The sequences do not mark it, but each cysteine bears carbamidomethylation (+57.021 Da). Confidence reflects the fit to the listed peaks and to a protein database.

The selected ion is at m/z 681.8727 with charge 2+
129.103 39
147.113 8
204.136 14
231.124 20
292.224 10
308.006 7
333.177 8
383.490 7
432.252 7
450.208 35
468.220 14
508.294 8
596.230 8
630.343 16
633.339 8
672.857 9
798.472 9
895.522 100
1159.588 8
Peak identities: y1-H2O 129.103 | y1 147.113 | y2 204.136 | y3 333.177 | y4 432.252 | b4-H2O 450.208 | b4 468.220 | p-H2O++ 672.857 | y8 798.472 | y9 895.522
Top candidate: SDKHPGPLVVEGK
Reliability: 99%
Calculated mass: 1361.7303 Da
Mass error: +0.4 ppm
Bond coverage: 6 of 12
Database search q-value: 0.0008
Measured neutral mass: 1361.731 Da

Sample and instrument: The proteins had been digested by trypsin. Recorded with HCD fragmentation (instrument: LTQ Orbitrap Elite).